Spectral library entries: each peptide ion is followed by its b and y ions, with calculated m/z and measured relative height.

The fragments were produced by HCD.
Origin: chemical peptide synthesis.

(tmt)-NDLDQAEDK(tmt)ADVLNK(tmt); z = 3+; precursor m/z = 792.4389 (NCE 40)
(344.213,27) <b(1)>
(376.276,39) <y(1)>
(459.240,100) <b(2)>
(490.319,41) <y(2)>
(572.324,20) <b(3)>
(603.403,33) <y(3)>
(623.400,46) <y(7)^2>
(680.914,8) <y(8)^2>
(687.351,97) <b(4)>
(702.471,46) <y(4)>
(744.391,10) <b(9)^2>
(745.435,4) <y(9)^2>
(779.909,6) <b(10)^2>
(780.953,7) <y(10)^2>
(815.410,28) <b(5)>
(817.498,18) <y(5)>
(837.423,60) <b(11)^2>
(844.983,11) <y(11)^2>
(886.447,16) <b(6)>
(886.957,9) <b(12)^2>
(888.535,17) <y(6)>
(902.496,5) <y(12)^2>
(943.499,4) <b(13)^2>
(959.038,6) <y(13)^2>
(1000.520,6) <b(14)^2>
(1015.489,12) <b(7)>
(1130.516,33) <b(8)>
(1245.793,2) <y(7)>
(1560.900,1) <y(10)>
(1673.838,1) <b(11)>

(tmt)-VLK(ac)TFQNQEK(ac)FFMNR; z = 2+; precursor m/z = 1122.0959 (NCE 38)
(175.119,29) <y(1)>
(289.162,6) <y(2)>
(329.239,100) <b(1)>
(420.202,11) <y(3)>
(442.323,56) <b(2)>
(567.271,10) <y(4)>
(612.428,51) <b(3)>
(713.476,22) <b(4)>
(714.339,9) <y(5)>
(860.544,9) <b(5)>
(884.445,21) <y(6)>
(988.603,13) <b(6)>
(1013.487,7) <y(7)>
(1102.646,6) <b(7)>
(1255.589,9) <y(9)>
(1359.747,8) <b(9)>
(1383.647,7) <y(10)>

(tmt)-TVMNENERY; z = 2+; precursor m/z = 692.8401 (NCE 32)
(182.081,10) <y(1)>
(331.218,60) <b(1)>
(338.182,50) <y(2)>
(430.286,58) <b(2)>
(467.225,8) <y(3)>
(561.327,58) <b(3)>
(581.268,53) <y(4)>
(602.303,96) <b(8)^2>
(675.370,66) <b(4)>
(710.310,10) <y(5)>
(804.412,100) <b(5)>
(824.353,29) <y(6)>
(918.455,52) <b(6)>
(955.394,76) <y(7)>
(1047.498,85) <b(7)>
(1054.462,79) <y(8)>

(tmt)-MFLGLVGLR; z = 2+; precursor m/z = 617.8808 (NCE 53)
(175.119,94) <y(1)>
(288.203,5) <y(2)>
(345.224,6) <y(3)>
(361.211,96) <b(1)>
(444.293,8) <y(4)>
(508.279,86) <b(2)>
(557.377,4) <y(5)>
(614.398,7) <y(6)>
(621.363,39) <b(3)>
(678.385,100) <b(4)>
(727.482,4) <y(7)>
(791.469,16) <b(5)>
(874.551,3) <y(8)>

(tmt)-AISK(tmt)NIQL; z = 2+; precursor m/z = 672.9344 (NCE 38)
(132.102,21) <y(1)>
(260.160,4) <y(2)>
(301.207,56) <b(1)>
(414.291,35) <b(2)>
(429.794,18) <b(4)^2>
(486.816,100) <b(5)^2>
(501.323,12) <b(3)>
(543.358,76) <b(6)^2>
(607.387,90) <b(7)^2>
(844.545,9) <y(5)>
(931.577,38) <y(6)>
(972.624,8) <b(5)>
(1044.661,18) <y(7)>
(1085.708,3) <b(6)>

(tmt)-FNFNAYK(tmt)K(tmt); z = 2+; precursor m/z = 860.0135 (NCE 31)
(376.276,100) <y(1)>
(377.239,59) <b(1)>
(484.321,15) <y(4)^2>
(491.282,38) <b(2)>
(638.350,28) <b(3)>
(671.898,42) <y(7)^2>
(672.379,52) <b(7)^2>
(823.430,58) <b(5)>
(896.597,35) <y(3)>
(967.634,49) <y(4)>
(986.493,27) <b(6)>
(1081.677,50) <y(5)>
(1228.745,26) <y(6)>
(1342.788,68) <y(7)>
(1343.751,69) <b(7)>

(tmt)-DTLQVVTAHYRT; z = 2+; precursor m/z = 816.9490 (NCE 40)
(276.167,10) <y(2)>
(345.197,87) <b(1)>
(439.230,13) <y(3)>
(446.245,57) <b(2)>
(576.289,8) <y(4)>
(597.838,7) <b(9)^2>
(647.326,19) <y(5)>
(687.387,100) <b(4)>
(748.374,15) <y(6)>
(757.420,8) <b(11)^2>
(786.456,64) <b(5)>
(847.442,21) <y(7)>
(885.524,27) <b(6)>
(946.510,14) <y(8)>
(986.572,21) <b(7)>
(1057.609,21) <b(8)>
(1074.569,12) <y(9)>
(1187.653,17) <y(10)>
(1194.668,4) <b(9)>
(1288.701,21) <y(11)>
(1357.731,4) <b(10)>

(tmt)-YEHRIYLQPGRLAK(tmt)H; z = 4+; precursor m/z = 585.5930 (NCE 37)
(156.077,100) <y(1)>
(349.232,3) <y(4)^2>
(393.234,11) <b(1)>
(408.222,18) <b(4)^2>
(504.319,21) <y(7)^2>
(513.335,13) <y(2)>
(522.276,60) <b(2)>
(546.295,6) <b(6)^2>
(548.305,12) <b(11)^3>
(561.012,21) <y(12)^3>
(568.349,9) <y(8)^2>
(584.372,11) <y(3)>
(586.000,10) <b(12)^3>
(602.837,6) <b(7)^2>
(606.699,59) <y(13)^3>
(624.891,11) <y(9)^2>
(666.867,24) <b(8)^2>
(697.456,10) <y(4)>
(706.422,22) <y(10)^2>
(743.904,6) <b(10)^2>
(762.964,23) <y(11)^2>

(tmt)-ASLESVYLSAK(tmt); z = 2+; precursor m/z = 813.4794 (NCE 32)
(301.207,59) <b(1)>
(376.276,78) <y(1)>
(388.239,51) <b(2)>
(447.313,49) <y(2)>
(501.323,43) <b(3)>
(534.345,100) <y(3)>
(630.366,84) <b(4)>
(647.429,53) <y(4)>
(717.398,70) <b(5)>
(810.492,87) <y(5)>
(816.466,74) <b(6)>
(909.561,23) <y(6)>
(979.530,65) <b(7)>
(996.593,57) <y(7)>
(1092.614,46) <b(8)>
(1125.635,30) <y(8)>
(1179.646,19) <b(9)>
(1238.719,15) <y(9)>
(1250.683,9) <b(10)>
(1325.751,28) <y(10)>

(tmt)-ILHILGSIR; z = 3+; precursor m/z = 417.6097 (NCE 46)
(175.119,26) <y(1)>
(288.203,2) <y(2)>
(297.202,2) <b(3)^2>
(343.254,100) <b(1)>
(375.235,2) <y(3)>
(432.257,16) <y(4)>
(456.338,71) <b(2)>
(545.341,22) <y(5)>
(593.397,7) <b(3)>
(658.425,3) <y(6)>